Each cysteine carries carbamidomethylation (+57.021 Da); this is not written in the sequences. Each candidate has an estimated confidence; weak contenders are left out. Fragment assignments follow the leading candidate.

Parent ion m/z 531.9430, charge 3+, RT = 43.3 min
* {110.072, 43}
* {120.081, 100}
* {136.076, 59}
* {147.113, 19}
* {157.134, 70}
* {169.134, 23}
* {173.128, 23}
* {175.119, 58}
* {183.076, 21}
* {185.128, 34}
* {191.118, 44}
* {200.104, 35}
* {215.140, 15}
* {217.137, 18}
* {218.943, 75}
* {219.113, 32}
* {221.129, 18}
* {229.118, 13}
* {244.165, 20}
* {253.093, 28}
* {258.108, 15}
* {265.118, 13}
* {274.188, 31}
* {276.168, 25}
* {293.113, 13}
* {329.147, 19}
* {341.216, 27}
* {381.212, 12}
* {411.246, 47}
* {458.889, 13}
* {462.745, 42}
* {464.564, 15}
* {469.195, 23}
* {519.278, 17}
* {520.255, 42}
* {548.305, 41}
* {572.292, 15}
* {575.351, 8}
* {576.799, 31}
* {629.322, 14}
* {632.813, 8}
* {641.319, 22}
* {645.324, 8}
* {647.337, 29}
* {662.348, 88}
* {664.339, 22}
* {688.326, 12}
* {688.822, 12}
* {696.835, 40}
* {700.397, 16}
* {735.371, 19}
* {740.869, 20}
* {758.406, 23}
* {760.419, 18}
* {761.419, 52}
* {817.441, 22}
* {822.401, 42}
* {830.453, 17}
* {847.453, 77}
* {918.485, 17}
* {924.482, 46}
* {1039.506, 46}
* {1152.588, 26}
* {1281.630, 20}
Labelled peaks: 110.072 is H immonium | 136.076 is Y immonium | 157.134 is a2 | 175.119 is y1 | 185.128 is b2 | 200.104 is int(AQ) | 229.118 is int(LD) | 258.108 is int(QE) | 274.188 is y2 | 329.147 is int(AQE) | 381.212 is y6²⁺ | 411.246 is y3 | 462.745 is y7²⁺ | 520.255 is y8²⁺ | 548.305 is y4 | 576.799 is y9²⁺ | 632.813 is y10-NH3²⁺ | 641.319 is y10²⁺ | 645.324 is y5-NH3 | 662.348 is y5 | 696.835 is y11-NH3²⁺ | 740.869 is y12²⁺ | 761.419 is y6 | 924.482 is y7 | 1039.506 is y8 | 1152.588 is y9 | 1281.630 is y10
Sequence: IAQELDYVNHHVR 0.99
Formula: C70H108N22O21 | Calculated mass: 1592.8059 Da | Precursor mass error: +0.8 ppm | Bond coverage: 12 of 12 | From protein: Calcium binding EF-hand protein (NUCB1, O16124) | Precursor neutral mass: 1592.807 Da | Order not shown by the fragments: none

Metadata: Species sampled: Drosophila melanogaster. Experimental condition: material: flight muscle. Protease used: trypsin. The peptide ions were fragmented by HCD; the mass spectrometer was Q Exactive HF.